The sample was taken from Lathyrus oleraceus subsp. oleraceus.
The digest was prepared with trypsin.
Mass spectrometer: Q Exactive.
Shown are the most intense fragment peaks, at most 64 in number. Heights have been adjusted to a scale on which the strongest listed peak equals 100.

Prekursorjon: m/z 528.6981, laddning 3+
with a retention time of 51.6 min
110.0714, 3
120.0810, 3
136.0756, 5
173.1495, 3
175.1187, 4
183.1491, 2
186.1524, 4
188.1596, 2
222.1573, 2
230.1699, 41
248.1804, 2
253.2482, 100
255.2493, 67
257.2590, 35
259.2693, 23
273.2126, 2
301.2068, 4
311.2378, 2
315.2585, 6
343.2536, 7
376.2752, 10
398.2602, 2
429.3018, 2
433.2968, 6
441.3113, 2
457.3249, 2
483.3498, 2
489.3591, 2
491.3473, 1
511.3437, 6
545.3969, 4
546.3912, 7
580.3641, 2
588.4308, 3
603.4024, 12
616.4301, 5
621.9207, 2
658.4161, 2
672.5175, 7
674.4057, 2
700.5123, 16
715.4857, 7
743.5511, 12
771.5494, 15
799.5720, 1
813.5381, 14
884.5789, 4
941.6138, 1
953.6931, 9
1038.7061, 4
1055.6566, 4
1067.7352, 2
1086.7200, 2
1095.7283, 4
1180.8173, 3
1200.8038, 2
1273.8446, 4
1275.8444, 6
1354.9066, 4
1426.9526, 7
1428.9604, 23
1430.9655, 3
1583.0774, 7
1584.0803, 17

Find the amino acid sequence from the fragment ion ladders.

The precursor ion at m/z 528.6981 carries charge 3+, so its neutral mass is 1583.072 Da.

y ladder as read from the C-terminus, with water plus a proton (19.018) as the base:
y1 376.2752: +357.2574 = K(+229.16)
y2 489.3591: +113.0839 = L/I
y? 603.4024: +114.0433 = a gap consistent with N, or G + G
y? 813.5381: +210.1357 = a gap, perhaps L/I + P
y? 884.5789: +71.0408 = A
Last y -> MH+ (whole peptide): 699.50 = a gap, perhaps K(+229.16) + L/I, after taking off the terminal +229.16

Start at 1.007 (a proton) and follow the b series from the N-terminus:
b1 343.2536: +342.2463 = L/I with the terminal +229.16
b2 700.5123: +357.2587 = K(+229.16)
b3 771.5494: +71.0371 = A
b? 1038.7061: +267.1567 = a gap (residues unknown)
b? 1095.7283: +57.0222 = G
From the final b ion to the whole peptide (MH+ minus water): 470.34 = a gap, perhaps K(+229.16) + L/I

From b 1038.7061, y 603.4024 and the neutral mass: 57.02 = G

From these steps alone: [+229.1629]-LK[+229.1629]A(210.1357 Da)GGLK[+229.1629]. L stands for leucine or isoleucine, which have the same mass.

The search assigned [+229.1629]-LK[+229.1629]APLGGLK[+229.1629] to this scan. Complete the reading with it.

PL weighs 210.137, for the gap of 210.1357.
Whole peptide: calculated 1583.074 Da, measured 1583.072.

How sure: very strong, 99%
Interpreted peaks: 230.1699: intact tag, 315.2585: a1, 343.2536: b1, 376.2752: y1, 489.3591: y2, 491.3473: b5^2, 511.3437: b6-17^2, 603.4024: y4, 672.5175: a2, 700.5123: b2, 743.5511: a3, 771.5494: b3, 813.5381: y6, 884.5789: y7, 1038.7061: b6, 1067.7352: a7, 1095.7283: b7, 1584.0803: precursor